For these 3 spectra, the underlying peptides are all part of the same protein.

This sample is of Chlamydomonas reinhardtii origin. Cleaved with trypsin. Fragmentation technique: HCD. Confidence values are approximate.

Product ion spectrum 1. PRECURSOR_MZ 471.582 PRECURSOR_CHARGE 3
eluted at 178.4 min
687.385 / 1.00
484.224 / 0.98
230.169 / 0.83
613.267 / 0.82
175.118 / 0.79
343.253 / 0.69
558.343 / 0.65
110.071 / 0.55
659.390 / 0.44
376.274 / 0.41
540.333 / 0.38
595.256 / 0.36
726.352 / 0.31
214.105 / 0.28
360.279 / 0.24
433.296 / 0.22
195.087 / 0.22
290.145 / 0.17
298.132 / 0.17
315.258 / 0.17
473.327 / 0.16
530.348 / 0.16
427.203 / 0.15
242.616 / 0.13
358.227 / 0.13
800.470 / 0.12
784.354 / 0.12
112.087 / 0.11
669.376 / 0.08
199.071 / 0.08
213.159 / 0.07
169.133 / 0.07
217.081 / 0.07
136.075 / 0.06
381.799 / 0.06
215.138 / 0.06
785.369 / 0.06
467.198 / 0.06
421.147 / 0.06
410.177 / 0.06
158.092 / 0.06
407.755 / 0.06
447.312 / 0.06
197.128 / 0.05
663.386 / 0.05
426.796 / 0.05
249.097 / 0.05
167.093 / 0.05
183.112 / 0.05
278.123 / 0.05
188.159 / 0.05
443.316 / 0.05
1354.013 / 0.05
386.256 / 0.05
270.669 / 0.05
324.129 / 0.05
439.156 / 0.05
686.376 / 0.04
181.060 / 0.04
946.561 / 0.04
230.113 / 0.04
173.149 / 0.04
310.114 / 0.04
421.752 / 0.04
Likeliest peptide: [+229.1629]-LQSELEGHDR [99%]
Matched peaks: b4 687.385; y4 484.224; tag ion 230.169; y5 613.267; y1 175.118; b1 343.253; b3 558.343; imm H 110.071; a4 659.390; b3-H2O 540.333; y5-H2O 595.256; y6 726.352; y3²⁺ 214.105; int(GH) 195.087; y2 290.145; y5-H2O²⁺ 298.132; a1 315.258; a3 530.348; y3 427.203; y4²⁺ 242.616; b5 800.470; imm R-NH3 112.087; b4-H2O 669.376; int(SE-H2O) 199.071; int(SE) 217.081; y4-NH3 467.198; y3-NH3 410.177; y1-NH3 158.092; int(GH-CO) 167.093; a2 443.316; int(EGH) 324.129; int(EGHD) 439.156; int(GHD) 310.114

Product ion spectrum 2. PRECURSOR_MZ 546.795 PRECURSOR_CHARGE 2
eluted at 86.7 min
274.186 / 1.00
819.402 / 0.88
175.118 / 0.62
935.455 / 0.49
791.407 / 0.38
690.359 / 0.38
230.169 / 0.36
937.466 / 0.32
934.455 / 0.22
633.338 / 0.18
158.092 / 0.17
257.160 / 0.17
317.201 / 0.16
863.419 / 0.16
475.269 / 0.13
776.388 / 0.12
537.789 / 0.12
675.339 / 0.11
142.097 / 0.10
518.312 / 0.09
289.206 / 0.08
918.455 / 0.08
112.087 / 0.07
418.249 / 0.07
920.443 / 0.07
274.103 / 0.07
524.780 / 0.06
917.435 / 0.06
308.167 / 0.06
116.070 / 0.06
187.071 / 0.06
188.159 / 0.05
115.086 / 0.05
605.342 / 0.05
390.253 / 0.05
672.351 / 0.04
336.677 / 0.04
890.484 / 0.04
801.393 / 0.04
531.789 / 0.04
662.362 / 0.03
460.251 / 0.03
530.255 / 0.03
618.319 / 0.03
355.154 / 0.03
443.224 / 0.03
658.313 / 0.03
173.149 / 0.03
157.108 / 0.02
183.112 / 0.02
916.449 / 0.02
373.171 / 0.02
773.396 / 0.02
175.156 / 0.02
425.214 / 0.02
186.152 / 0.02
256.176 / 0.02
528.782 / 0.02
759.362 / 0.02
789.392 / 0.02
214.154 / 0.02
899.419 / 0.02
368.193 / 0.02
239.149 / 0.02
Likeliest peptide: [+229.1629]-STGASGEVR [99%]
Matched peaks: y2 274.186; b7 819.402; y1 175.118; a7 791.407; b6 690.359; tag ion 230.169; b5 633.338; y1-NH3 158.092; y2-NH3 257.160; b1 317.201; b3 475.269; y8 776.388; parent-H2O²⁺ 537.789; y7 675.339; a1 289.206; imm R-NH3 112.087; b2 418.249; int(SGE) 274.103; int(GE) 187.071; a5 605.342; a2 390.253; b6-H2O 672.351; b7-H2O 801.393; a6 662.362; y4 460.251; y5-NH3 530.255; y6 618.319; y4-NH3 443.224; y7-NH3 658.313; y1-H2O 157.108; int(SGEV) 373.171; y2-H2O 256.176; y8-NH3 759.362

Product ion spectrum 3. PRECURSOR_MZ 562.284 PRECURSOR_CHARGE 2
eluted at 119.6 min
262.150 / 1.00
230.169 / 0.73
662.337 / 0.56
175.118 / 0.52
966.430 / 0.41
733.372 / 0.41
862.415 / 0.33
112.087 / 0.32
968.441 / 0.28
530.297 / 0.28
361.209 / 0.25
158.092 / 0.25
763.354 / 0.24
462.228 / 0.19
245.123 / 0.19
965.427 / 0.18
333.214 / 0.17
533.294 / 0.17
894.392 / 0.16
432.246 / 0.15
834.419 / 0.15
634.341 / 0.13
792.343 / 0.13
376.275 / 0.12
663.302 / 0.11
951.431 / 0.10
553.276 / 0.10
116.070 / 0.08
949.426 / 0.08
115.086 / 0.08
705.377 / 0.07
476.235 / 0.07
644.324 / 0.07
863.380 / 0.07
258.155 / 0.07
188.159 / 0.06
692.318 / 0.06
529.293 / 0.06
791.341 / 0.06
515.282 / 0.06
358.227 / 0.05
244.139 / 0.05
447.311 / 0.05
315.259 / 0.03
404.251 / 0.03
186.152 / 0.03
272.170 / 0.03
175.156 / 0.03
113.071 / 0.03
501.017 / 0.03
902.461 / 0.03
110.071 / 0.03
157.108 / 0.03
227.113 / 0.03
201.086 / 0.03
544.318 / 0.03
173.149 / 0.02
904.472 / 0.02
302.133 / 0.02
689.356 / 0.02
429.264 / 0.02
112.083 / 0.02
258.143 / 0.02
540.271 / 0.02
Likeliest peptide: [+229.1629]-MATEAESR [99%]
Matched peaks: y2 262.150; tag ion 230.169; b4 662.337; y1 175.118; b5 733.372; b6 862.415; imm R-NH3 112.087; b1 361.209; y1-NH3 158.092; y7 763.354; y4 462.228; y2-NH3 245.123; a1 333.214; b3 533.294; b2 432.246; a6 834.419; a4 634.341; parent-H2O²⁺ 553.276; a5 705.377; b4-H2O 644.324; y6 692.318; b3-H2O 515.282; y2-H2O 244.139; a2 404.251; y1-H2O 157.108; int(EA) 201.086; int(ATE) 302.133

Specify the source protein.
Uncharacterized protein (CHLRE_03g143827v5, A0A2K3DV21).